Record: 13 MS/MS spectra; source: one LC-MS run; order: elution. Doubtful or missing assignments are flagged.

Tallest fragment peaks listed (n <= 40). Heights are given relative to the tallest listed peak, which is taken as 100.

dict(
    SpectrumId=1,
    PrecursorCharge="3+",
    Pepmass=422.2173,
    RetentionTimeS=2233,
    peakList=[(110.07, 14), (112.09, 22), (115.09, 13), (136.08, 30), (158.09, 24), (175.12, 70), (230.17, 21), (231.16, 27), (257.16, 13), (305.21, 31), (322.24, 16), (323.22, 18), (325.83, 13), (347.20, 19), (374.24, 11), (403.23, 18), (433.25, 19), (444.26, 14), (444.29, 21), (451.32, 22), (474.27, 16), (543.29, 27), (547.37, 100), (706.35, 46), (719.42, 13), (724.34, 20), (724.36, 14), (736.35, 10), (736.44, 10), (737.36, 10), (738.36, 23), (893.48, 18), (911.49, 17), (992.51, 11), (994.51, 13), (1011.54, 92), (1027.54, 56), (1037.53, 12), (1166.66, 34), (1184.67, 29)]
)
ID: [TMTpro]-RYS[Phospho]AEVR
Probability: 98%
Not ruled out: none in contention
Chemical formula: C45[13C]7H87N14[15N]2O18P; Protein match: Capping protein inhibiting regulator of actin like (Cracdl, E9Q3M9); Organism: Mus musculus
Assignments: [(112.09, "imm. R-NH3"), (136.08, "imm. Y"), (158.09, "y1-NH3"), (175.12, "y1"), (231.16, "b1^2"), (257.16, "y2-NH3"), (305.21, "tag ion"), (347.20, "b3-H3PO4^2"), (403.23, "y3"), (474.27, "y4"), (543.29, "y5-H3PO4"), (706.35, "y6-H3PO4"), (893.48, "b5-H3PO4")]

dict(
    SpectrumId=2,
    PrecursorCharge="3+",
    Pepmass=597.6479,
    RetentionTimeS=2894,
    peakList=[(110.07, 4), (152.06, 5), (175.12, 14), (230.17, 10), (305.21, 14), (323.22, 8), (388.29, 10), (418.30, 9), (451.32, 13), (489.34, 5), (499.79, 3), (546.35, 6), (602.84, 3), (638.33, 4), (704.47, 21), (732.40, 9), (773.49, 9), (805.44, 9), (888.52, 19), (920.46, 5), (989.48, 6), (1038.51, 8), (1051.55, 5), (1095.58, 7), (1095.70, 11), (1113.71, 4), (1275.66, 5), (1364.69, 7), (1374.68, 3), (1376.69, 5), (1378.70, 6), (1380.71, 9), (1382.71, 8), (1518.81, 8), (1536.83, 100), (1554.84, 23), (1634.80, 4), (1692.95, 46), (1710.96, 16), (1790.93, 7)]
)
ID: [TMTpro]-LAGSGDDS[Phospho]PK[TMTpro]R
Probability: 99%
Not ruled out: none in contention
Chemical formula: C60[13C]14H126N17[15N]4O27P; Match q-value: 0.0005; Protein match: Phostensin (Ppp1r18, Q8BQ30); Organism: Mus musculus
Assignments: [(175.12, "y1"), (305.21, "tag ion"), (418.30, "b1"), (489.34, "b2"), (546.35, "b3"), (638.33, "y10-H3PO4^2"), (704.47, "y3"), (773.49, "y4-H3PO4"), (805.44, "b6"), (888.52, "y5-H3PO4"), (920.46, "b7"), (989.48, "b8-H3PO4"), (1275.66, "y10-H3PO4"), (1790.93, "precursor")]

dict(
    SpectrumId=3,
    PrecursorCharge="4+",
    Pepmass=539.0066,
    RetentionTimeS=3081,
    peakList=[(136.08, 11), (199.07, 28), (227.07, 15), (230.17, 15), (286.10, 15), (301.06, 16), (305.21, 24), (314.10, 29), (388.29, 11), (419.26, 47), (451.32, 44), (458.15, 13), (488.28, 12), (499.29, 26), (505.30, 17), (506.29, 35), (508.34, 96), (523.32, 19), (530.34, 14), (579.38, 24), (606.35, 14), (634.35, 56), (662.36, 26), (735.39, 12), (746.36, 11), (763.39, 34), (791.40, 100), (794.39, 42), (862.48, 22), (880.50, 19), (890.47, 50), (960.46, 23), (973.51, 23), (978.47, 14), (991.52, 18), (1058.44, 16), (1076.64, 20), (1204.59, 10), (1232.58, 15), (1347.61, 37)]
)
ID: [TMTpro]-GHYEVTGS[Phospho]DDEAGK[TMTpro]
Probability: 95%
Not ruled out: none in contention
Chemical formula: C76[13C]14H140N19[15N]4O35P; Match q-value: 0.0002; Protein match: AHNAK nucleoprotein (Ahnak, E9Q616); Organism: Mus musculus
Assignments: [(136.08, "imm. Y"), (305.21, "tag ion"), (451.32, "y1"), (499.29, "b2"), (508.34, "y2"), (579.38, "y3"), (662.36, "b3"), (791.40, "b4"), (862.48, "a5"), (890.47, "b5"), (973.51, "b6-H2O"), (991.52, "b6"), (1232.58, "b9-H3PO4"), (1347.61, "b10-H3PO4")]

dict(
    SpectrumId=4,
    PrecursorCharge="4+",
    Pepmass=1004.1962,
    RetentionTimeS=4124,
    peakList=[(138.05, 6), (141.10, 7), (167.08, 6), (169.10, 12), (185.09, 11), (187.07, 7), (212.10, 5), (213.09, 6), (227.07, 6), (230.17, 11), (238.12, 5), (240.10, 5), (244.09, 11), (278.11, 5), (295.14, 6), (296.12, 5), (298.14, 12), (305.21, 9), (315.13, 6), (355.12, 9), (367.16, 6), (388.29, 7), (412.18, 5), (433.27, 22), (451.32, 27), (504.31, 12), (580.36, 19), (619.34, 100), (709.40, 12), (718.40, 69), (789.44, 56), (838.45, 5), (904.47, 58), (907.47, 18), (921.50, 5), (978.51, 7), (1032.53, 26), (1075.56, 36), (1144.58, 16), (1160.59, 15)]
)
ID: [TMTpro]-QADVADQQTTELPAENGETENQS[Phospho]PAS[Phospho]EEEK[TMTpro]
Probability: 55%
Not ruled out: [TMTpro]-QADVADQQTT[Phospho]ELPAENGETENQSPAS[Phospho]EEEK[TMTpro], 15%; [TMTpro]-QADVADQQT[Phospho]TELPAENGETENQSPAS[Phospho]EEEK[TMTpro], 15%; [TMTpro]-QADVADQQTTELPAENGET[Phospho]ENQSPAS[Phospho]EEEK[TMTpro], 10%
Protein match: Non-histone chromosomal protein HMG-14 (Hmgn1, P18608); Organism: Mus musculus
Assignments under the best match: [(141.10, "PA-CO internal"), (169.10, "PA internal"), (187.07, "AD internal"), (244.09, "DQ internal"), (298.14, "PAE internal"), (305.21, "tag ion"), (315.13, "ADQ internal"), (412.18, "PAEN internal"), (433.27, "b1"), (451.32, "y1"), (504.31, "b2"), (580.36, "y2"), (619.34, "b3"), (709.40, "y3"), (718.40, "b4"), (789.44, "b5"), (838.45, "y4"), (904.47, "b6"), (907.47, "y5-H3PO4"), (978.51, "y6-H3PO4"), (1032.53, "b7"), (1075.56, "y7-H3PO4"), (1160.59, "b8")]

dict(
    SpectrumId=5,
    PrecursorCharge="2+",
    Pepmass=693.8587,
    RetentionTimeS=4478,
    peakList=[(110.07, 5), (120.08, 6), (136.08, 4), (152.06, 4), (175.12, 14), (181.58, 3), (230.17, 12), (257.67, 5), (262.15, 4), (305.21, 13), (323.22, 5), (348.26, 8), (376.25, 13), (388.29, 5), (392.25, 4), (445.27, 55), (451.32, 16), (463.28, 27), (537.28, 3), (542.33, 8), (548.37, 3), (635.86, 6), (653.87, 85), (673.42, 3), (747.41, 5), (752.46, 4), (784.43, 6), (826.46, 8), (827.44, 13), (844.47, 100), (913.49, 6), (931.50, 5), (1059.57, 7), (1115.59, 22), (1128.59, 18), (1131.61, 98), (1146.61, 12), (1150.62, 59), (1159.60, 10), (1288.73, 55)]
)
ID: [TMTpro]-AS[Phospho]PPLFQSR
Probability: 99%
Not ruled out: none in contention
Chemical formula: C53[13C]7H97N14[15N]2O19P; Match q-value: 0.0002
Assignments: [(120.08, "imm. F"), (175.12, "y1"), (262.15, "y2"), (305.21, "tag ion"), (348.26, "a1"), (376.25, "b1"), (445.27, "b2-H3PO4"), (537.28, "y4"), (542.33, "b3-H3PO4"), (747.41, "y6"), (752.46, "b5-H3PO4"), (826.46, "y7-H2O"), (827.44, "y7-NH3"), (844.47, "y7"), (913.49, "y8-H3PO4")]

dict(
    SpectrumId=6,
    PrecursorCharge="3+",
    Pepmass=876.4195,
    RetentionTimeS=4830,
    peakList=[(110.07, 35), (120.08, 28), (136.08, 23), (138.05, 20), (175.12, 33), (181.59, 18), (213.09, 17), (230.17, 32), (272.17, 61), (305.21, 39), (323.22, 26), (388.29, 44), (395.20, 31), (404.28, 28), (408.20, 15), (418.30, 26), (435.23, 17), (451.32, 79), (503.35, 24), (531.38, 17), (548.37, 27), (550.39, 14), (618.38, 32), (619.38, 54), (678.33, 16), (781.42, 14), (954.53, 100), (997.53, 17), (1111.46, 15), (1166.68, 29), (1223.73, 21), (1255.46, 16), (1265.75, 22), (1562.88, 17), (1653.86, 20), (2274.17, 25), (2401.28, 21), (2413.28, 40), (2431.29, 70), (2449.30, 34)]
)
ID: [TMTpro]-RPPSPDVIVLS[Phospho]DSEQPSS[Phospho]PR
Probability: 40%
Not ruled out: [TMTpro]-RPPSPDVIVLSDSEQPS[Phospho]S[Phospho]PR, 20%; [TMTpro]-RPPSPDVIVLSDS[Phospho]EQPSS[Phospho]PR, 10%; [TMTpro]-RPPSPDVIVLS[Phospho]DSEQPS[Phospho]SPR, 5%; none of these, 25%
Assignments under the best match: [(175.12, "y1"), (272.17, "y2"), (305.21, "tag ion"), (954.53, "b6"), (1166.68, "b8"), (1265.75, "b9"), (1562.88, "b12-H3PO4")]

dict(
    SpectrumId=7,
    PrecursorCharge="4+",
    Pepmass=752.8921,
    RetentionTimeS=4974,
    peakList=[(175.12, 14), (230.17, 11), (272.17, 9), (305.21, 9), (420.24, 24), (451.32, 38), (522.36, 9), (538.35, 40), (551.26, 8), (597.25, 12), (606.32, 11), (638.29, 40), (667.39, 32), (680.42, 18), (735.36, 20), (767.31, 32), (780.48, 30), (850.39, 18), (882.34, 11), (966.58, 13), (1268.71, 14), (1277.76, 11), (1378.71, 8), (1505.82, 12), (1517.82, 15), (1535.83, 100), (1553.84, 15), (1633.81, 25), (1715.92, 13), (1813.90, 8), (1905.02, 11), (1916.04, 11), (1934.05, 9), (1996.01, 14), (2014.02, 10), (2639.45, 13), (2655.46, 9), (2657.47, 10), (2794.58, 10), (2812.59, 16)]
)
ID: [TMTpro]-GRLPNNSS[Phospho]RPST[Phospho]PTISVLESK[TMTpro]
Probability: 20%
Not ruled out: [TMTpro]-GRLPNNS[Phospho]SRPST[Phospho]PTISVLESK[TMTpro], 20%; [TMTpro]-GRLPNNSS[Phospho]RPS[Phospho]TPTISVLESK[TMTpro], 15%; [TMTpro]-GRLPNNS[Phospho]SRPS[Phospho]TPTISVLESK[TMTpro], 15%; none of these, 30%
Assignments under the best match: [(305.21, "tag ion"), (451.32, "y1"), (538.35, "y2"), (667.39, "y3"), (780.48, "y4"), (966.58, "y6"), (1268.71, "b9-H3PO4"), (1277.76, "y9"), (1633.81, "b12-H3PO4")]

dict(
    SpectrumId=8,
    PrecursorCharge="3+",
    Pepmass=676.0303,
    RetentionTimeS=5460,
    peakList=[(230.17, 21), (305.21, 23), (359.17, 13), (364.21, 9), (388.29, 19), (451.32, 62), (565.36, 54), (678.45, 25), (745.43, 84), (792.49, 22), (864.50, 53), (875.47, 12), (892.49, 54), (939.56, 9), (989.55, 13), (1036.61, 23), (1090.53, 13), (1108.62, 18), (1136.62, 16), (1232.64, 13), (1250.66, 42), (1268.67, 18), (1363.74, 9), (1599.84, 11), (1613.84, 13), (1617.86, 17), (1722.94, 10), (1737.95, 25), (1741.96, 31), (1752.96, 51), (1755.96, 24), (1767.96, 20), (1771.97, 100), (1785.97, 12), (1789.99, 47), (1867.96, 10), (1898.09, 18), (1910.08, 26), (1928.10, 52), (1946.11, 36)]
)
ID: [TMTpro]-RQSS[Phospho]FPFNLNK[TMTpro]
Probability: 80%
Not ruled out: [TMTpro]-RQS[Phospho]SFPFNLNK[TMTpro], 20%
Protein match: Serine/threonine-protein phosphatase 2A 56 kDa regulatory subunit (Ppp2r5d, Q7TNL5); Organism: Mus musculus
Assignments under the best match: [(305.21, "tag ion"), (359.17, "PFN internal"), (451.32, "y1"), (565.36, "y2"), (678.45, "y3"), (745.43, "b4-H3PO4"), (792.49, "y4"), (892.49, "b5-H3PO4"), (939.56, "y5"), (989.55, "b6-H3PO4"), (1036.61, "y6"), (1136.62, "b7-H3PO4"), (1250.66, "b8-H3PO4"), (1363.74, "b9-H3PO4")]

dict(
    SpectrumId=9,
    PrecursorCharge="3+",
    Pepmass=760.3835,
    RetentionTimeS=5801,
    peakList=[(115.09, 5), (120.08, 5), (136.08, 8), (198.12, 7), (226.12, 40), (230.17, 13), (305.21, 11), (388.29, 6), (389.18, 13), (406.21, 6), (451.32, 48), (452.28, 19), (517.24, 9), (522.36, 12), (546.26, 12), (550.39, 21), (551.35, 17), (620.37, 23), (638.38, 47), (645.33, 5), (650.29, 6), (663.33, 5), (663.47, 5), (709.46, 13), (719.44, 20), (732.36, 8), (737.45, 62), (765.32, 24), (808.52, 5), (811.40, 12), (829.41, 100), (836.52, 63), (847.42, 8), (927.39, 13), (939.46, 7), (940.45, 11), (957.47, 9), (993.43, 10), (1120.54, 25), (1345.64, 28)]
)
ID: [TMTpro]-FVSVVPQYQPSVS[Phospho]SAGSR
Probability: 40%
Not ruled out: [TMTpro]-FVSVVPQYQPSVSS[Phospho]AGSR, 35%; [TMTpro]-FVSVVPQYQPSVSSAGS[Phospho]R, 20%
Protein match: Raftlin (Rftn1, Q6A0D4); Organism: Mus musculus
Assignments under the best match: [(120.08, "imm. F"), (136.08, "imm. Y"), (198.12, "PQ-CO internal"), (226.12, "PQ internal"), (305.21, "tag ion"), (389.18, "PQY internal"), (452.28, "b1"), (517.24, "PQYQ internal"), (546.26, "y6-H3PO4"), (551.35, "b2"), (620.37, "b3-H2O"), (638.38, "b3"), (645.33, "y7-H3PO4"), (709.46, "a4"), (719.44, "b4-H2O"), (732.36, "y8-H3PO4"), (737.45, "b4"), (808.52, "a5"), (829.41, "y9-H3PO4"), (836.52, "b5"), (927.39, "y9"), (957.47, "y10-H3PO4"), (1120.54, "y11-H3PO4"), (1345.64, "y13-H3PO4")]

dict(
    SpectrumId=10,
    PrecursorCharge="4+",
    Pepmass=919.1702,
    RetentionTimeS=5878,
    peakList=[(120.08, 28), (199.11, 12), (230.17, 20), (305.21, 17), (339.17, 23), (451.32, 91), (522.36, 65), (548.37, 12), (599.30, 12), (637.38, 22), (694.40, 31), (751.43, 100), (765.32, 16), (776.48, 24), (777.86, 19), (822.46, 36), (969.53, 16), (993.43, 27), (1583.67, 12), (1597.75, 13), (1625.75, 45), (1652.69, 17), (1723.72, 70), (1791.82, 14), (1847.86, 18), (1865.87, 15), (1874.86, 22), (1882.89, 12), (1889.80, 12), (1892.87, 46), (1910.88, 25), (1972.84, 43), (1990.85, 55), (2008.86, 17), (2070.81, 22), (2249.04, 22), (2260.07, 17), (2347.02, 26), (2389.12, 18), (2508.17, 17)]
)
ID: [TMTpro]-SNS[Phospho]FSDEREFS[Phospho]APSTPTGTLEFAGGDAK[TMTpro]
Probability: 30%
Not ruled out: [TMTpro]-S[Phospho]NSFSDEREFS[Phospho]APSTPTGTLEFAGGDAK[TMTpro], 25%; [TMTpro]-SNSFS[Phospho]DEREFS[Phospho]APSTPTGTLEFAGGDAK[TMTpro], 15%; none of these, 30%
Assignments under the best match: [(120.08, "imm. F"), (199.11, "TP internal"), (305.21, "tag ion"), (451.32, "y1"), (522.36, "y2"), (599.30, "PTGTLE internal"), (637.38, "y3"), (694.40, "y4"), (751.43, "y5"), (822.46, "y6"), (969.53, "y7"), (1583.67, "b10"), (1652.69, "b11-H3PO4"), (1723.72, "b12-H3PO4"), (2008.86, "b15-H3PO4")]

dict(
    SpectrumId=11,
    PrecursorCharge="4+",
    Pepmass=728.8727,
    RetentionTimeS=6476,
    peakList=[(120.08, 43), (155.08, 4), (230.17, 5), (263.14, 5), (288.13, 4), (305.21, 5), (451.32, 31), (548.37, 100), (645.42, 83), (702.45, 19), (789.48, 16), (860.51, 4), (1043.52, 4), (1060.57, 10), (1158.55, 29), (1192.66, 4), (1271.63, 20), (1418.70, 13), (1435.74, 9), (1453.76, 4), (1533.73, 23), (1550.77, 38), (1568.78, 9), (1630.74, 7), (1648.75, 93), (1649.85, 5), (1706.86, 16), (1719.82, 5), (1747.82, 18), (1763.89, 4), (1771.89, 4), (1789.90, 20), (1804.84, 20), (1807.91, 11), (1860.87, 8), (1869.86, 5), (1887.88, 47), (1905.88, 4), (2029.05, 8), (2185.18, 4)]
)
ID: [TMTpro]-SSRS[Phospho]QLDLFDDVGTFASGPPK[TMTpro]
Probability: 55%
Not ruled out: [TMTpro]-SS[Phospho]RSQLDLFDDVGTFASGPPK[TMTpro], 40%
Protein match: ADP-ribosylation factor GTPase-activating protein 2 (Arfgap2, Q99K28); Organism: Mus musculus
Assignments under the best match: [(120.08, "imm. F"), (155.08, "GP internal"), (305.21, "tag ion"), (451.32, "y1"), (548.37, "y2"), (645.42, "y3"), (702.45, "y4"), (789.48, "y5"), (860.51, "y6"), (1043.52, "b6"), (1060.57, "b7-H3PO4"), (1158.55, "b7"), (1271.63, "b8"), (1418.70, "b9"), (1435.74, "b10-H3PO4"), (1533.73, "b10"), (1550.77, "b11-H3PO4"), (1630.74, "b11-H2O"), (1648.75, "b11"), (1649.85, "b12-H3PO4"), (1706.86, "b13-H3PO4"), (1719.82, "a12"), (1747.82, "b12"), (1804.84, "b13"), (1807.91, "b14-H3PO4"), (1887.88, "b14-H2O"), (1905.88, "b14")]

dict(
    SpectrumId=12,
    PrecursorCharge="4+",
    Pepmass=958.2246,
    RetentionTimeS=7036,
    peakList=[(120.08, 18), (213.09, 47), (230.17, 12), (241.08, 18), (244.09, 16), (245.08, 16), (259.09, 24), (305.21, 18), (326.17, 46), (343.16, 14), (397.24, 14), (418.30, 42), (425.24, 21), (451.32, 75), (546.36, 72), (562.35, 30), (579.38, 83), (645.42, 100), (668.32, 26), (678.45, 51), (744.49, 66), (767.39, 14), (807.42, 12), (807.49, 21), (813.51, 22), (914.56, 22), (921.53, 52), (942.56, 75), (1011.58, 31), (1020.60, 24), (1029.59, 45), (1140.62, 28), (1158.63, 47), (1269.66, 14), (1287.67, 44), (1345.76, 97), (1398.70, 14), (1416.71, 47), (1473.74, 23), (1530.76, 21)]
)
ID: [TMTpro]-LQVVS[Phospho]ESEEEGGADEEEALVPDIVNEVQK[TMTpro]
Probability: 85%
Not ruled out: [TMTpro]-LQVVSES[Phospho]EEEGGADEEEALVPDIVNEVQK[TMTpro], 15%
Chemical formula: C148[13C]14H264N35[15N]4O64P; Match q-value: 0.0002; Protein match: U3 small nucleolar RNA-associated protein 14 homolog A (Utp14a, Q640M1); Organism: Mus musculus
Assignments under the best match: [(213.09, "PD internal"), (241.08, "EE-H2O internal"), (244.09, "NE internal"), (245.08, "DE internal"), (259.09, "EE internal"), (305.21, "tag ion"), (326.17, "PDI internal"), (343.16, "VNE internal"), (418.30, "b1"), (425.24, "LVPD internal"), (451.32, "y1"), (546.36, "b2"), (562.35, "y2-NH3"), (579.38, "y2"), (645.42, "b3"), (668.32, "PDIVNE internal"), (678.45, "y3"), (744.49, "b4"), (807.49, "y4"), (813.51, "b5-H3PO4"), (921.53, "y5"), (942.56, "b6-H3PO4"), (1020.60, "y6"), (1029.59, "b7-H3PO4"), (1158.63, "b8-H3PO4"), (1287.67, "b9-H3PO4"), (1345.76, "y9"), (1416.71, "b10-H3PO4"), (1473.74, "b11-H3PO4"), (1530.76, "b12-H3PO4")]

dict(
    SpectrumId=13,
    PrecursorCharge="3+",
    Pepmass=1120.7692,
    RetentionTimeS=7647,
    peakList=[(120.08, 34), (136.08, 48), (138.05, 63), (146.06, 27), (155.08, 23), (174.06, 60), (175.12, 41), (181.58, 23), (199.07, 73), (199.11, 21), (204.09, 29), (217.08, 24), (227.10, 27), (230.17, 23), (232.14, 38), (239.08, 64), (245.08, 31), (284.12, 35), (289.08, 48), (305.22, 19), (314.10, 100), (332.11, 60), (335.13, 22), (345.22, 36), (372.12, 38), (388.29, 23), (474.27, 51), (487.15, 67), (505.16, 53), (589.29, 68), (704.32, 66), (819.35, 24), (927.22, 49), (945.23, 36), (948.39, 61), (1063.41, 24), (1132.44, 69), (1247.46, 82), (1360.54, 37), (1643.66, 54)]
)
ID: [Acetyl]-MDTDLYDEFGNYIGPELDS[Phospho]DEDDDELGR
Probability: 99%
Not ruled out: none in contention
Chemical formula: C138H199N32O62PS; Protein match: 116 kDa U5 small nuclear ribonucleoprotein component (Eftud2, O08810); Organism: Mus musculus
Assignments: [(120.08, "imm. F"), (136.08, "imm. Y"), (146.06, "a1"), (155.08, "GP internal"), (174.06, "b1"), (175.12, "y1"), (199.07, "DT-H2O internal"), (199.11, "PE-CO internal"), (217.08, "DT internal"), (227.10, "PE internal"), (232.14, "y2"), (245.08, "DE internal"), (284.12, "GPE internal"), (289.08, "b2"), (314.10, "DTD-H2O internal"), (332.11, "DTD internal"), (335.13, "GNY internal"), (345.22, "y3"), (372.12, "b3-H2O"), (474.27, "y4"), (487.15, "b4-H2O"), (505.16, "b4"), (589.29, "y5"), (704.32, "y6"), (819.35, "y7"), (948.39, "y8"), (1063.41, "y9"), (1132.44, "y10-H3PO4"), (1247.46, "y11-H3PO4"), (1360.54, "y12-H3PO4"), (1643.66, "y15-H3PO4")]

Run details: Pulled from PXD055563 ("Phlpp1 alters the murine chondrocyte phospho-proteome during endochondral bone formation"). The specimen is from Mus musculus. Proteins were digested with trypsin. The mass spectrometer was Orbitrap Fusion Lumos.